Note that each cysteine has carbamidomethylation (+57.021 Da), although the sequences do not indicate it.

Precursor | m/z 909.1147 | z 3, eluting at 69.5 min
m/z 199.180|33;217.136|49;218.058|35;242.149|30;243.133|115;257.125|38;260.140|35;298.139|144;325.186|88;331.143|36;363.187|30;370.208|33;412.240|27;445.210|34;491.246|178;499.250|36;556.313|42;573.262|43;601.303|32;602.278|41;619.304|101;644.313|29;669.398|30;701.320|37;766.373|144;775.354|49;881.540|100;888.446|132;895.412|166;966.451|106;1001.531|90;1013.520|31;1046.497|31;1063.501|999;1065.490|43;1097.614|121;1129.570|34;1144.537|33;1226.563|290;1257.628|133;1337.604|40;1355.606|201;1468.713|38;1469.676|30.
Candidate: LMKGQGCIIGAGALEYPAEFQGASEK
Certainty: high
Calculated monoisotopic mass: 2724.3251 Da
Matched intensity: 81%
Backbone bonds with an ion: 14 of 25
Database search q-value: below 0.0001
Order taken from the database: L1-C7, G10-A11, G12-A13, G22-A23, S24-K26
Assigned peaks: y_3+ at 363.187, y_5+ at 491.246, y_6+ at 619.304, y_7+ at 766.373, y_8+ at 895.412, y_9+ at 966.451, y_10+ at 1063.501, y_11+ at 1226.563, y_12+ at 1355.606, b_7+ at 775.354, b_8+ at 888.446, b_9+ at 1001.531, b_11+ at 1129.570, b_13+ at 1257.628, y_6-NH3+ at 602.278, y_12-H2O+ at 1337.604, b_4-H2O+ at 412.240, a_2+ at 217.136, int(GC) at 218.058, int(IGA) at 242.149, int(LE) at 243.133, int(QGA) at 257.125, int(MK) at 260.140, int(PAE) at 298.139, int(GCI) at 331.143, int(PAEF) at 445.210, int(PAEFQ) at 573.262

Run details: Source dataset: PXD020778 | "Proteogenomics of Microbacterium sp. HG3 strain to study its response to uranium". The origin of the sample is Microbacterium sp. Recorded for this sample: strain: HG3. The proteins had been digested by trypsin. Which instrument? Q Exactive HF.